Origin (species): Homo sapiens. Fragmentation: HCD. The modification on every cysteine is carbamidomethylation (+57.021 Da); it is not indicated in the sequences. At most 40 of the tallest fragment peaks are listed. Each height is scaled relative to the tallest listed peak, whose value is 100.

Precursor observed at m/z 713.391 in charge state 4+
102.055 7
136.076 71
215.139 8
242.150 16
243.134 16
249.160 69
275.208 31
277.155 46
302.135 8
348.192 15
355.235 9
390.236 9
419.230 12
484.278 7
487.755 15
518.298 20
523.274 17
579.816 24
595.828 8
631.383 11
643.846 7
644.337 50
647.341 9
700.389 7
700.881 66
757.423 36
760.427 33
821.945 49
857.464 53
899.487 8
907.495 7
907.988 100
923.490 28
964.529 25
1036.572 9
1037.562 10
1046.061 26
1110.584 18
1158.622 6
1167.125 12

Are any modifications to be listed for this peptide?
Reportable modification: yes; deamidation on N24.

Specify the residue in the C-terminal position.
Lysine, written K.

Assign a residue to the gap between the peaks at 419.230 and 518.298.
The residue mass of valine (V) is 99.068, which matches the gap of 99.068.

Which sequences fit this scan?
YLAAVLEYLTAEILELAGNAARDN[+0.9840]KK
Estimated probability: 90%
Close rivals: YLAAVLEYLTAEILELAGN[+0.9840]AARDNKK, 10%
These differ only in where the modification sits.

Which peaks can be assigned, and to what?
102.055 = immonium E; 136.076 = immonium Y; 215.139 = LT internal; 242.150 = AAV internal; 243.134 = LE internal; 249.160 = a2; 275.208 = y2; 277.155 = b2; 302.135 = TAE internal; 348.192 = b3; 355.235 = LAAV internal; 390.236 = y3; 419.230 = b4; 487.755 = y9(2+); 518.298 = b5; 523.274 = y10(2+); 579.816 = y11(2+); 631.383 = b6; 644.337 = y12(2+); 700.881 = y13(2+); 757.423 = y14(2+); 760.427 = b7; 821.945 = y15(2+); 857.464 = y16(2+); 907.988 = y17(2+); 923.490 = b8; 964.529 = y18(2+); 1036.572 = b9; 1046.061 = y19(2+); 1110.584 = y20(2+); 1158.622 = y11; 1167.125 = y21(2+)

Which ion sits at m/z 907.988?
Ion y17(2+) is the peak at m/z 907.988: the last 17 residues (TAEILELAGNAARDNKK), charge 2+.